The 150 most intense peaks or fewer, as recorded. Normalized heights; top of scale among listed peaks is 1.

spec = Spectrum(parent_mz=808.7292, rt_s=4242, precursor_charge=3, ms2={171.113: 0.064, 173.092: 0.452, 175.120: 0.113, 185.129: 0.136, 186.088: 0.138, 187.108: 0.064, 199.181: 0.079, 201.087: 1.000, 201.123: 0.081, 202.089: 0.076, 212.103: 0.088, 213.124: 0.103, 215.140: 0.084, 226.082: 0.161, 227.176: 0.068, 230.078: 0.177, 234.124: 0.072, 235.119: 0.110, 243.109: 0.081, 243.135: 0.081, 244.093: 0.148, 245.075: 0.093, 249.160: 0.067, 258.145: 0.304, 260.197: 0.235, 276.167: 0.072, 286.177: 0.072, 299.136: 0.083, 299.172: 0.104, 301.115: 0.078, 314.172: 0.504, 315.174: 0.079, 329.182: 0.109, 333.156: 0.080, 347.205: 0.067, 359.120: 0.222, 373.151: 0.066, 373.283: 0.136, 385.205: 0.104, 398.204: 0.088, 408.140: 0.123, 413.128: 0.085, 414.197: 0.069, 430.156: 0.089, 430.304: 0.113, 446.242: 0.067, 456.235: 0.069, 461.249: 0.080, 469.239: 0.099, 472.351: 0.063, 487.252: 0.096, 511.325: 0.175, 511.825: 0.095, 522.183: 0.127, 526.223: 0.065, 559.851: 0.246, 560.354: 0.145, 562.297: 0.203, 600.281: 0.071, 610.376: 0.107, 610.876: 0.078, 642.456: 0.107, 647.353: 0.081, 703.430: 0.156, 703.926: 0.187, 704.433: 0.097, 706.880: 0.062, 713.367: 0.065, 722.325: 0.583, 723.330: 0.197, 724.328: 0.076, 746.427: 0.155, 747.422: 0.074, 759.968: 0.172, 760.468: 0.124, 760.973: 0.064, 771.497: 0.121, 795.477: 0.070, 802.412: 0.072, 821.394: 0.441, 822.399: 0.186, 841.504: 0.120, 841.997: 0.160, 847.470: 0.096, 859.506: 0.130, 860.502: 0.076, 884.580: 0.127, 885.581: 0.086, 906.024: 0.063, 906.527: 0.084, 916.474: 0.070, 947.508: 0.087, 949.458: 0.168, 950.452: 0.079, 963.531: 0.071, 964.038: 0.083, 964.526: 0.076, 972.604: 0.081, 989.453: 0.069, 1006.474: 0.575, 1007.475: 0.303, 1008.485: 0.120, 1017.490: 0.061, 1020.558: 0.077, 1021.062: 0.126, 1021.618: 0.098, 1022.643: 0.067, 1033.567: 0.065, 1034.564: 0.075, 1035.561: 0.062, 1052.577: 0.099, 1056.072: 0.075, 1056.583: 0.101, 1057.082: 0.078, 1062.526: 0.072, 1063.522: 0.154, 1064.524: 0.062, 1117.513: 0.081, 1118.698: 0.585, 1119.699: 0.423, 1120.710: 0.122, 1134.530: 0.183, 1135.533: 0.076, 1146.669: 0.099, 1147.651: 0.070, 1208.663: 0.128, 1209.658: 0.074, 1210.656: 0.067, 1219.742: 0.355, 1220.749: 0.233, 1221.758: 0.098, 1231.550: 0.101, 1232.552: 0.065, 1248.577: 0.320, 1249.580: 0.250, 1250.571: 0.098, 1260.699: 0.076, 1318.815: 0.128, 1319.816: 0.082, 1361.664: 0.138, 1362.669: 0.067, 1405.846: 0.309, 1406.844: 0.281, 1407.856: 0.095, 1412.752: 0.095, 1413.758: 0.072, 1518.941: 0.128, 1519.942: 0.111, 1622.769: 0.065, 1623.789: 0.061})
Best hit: SAVASAMLANFLNQGQVC[+57.0215]TNATR, near certain, 99%
Theoretical neutral mass: 2423.1686 Da; Mass error: -1.2 ppm; Intensity explained: 29%; Backbone bonds with an ion: 16 of 22; Observed mass: 2423.166 Da; Order taken from the database: S1-V3, S5-A6, M7-A9, N10-F11
Labelled peaks: 175.12 (y1+); 258.15 (b3+); 276.17 (y2+); 299.17 (LAN internal); 329.18 (b4+); 333.16 (ANF internal); 347.21 (y3+); 398.20 (b5-H2O+); 446.24 (LANF internal); 461.25 (y4+); 469.24 (b6-H2O+); 487.25 (b6+); 562.30 (y5+); 600.28 (b7-H2O+); 713.37 (b8-H2O+); 722.33 (y6+); 723.33 (y6+ isotope); 724.33 (y6+ 2nd isotope); 802.41 (b9+); 821.39 (y7+); 822.40 (y7+ isotope); 949.46 (y8+); 989.45 (y9-NH3+); 1006.47 (y9+); 1007.48 (y9+ isotope); 1008.49 (y9+ 2nd isotope); 1063.52 (b11+); 1064.52 (b11+ isotope); 1117.51 (y10-NH3+); 1134.53 (y10+); 1135.53 (y10+ isotope); 1231.55 (y11-NH3+); 1232.55 (y11-NH3+ isotope); 1248.58 (y11+); 1249.58 (y11+ isotope); 1361.66 (y12+); 1362.67 (y12+ isotope); 1622.77 (y14+)

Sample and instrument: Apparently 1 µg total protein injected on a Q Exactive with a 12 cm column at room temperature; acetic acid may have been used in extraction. The proteins underwent trypsin digestion. Which fragmentation method? HCD.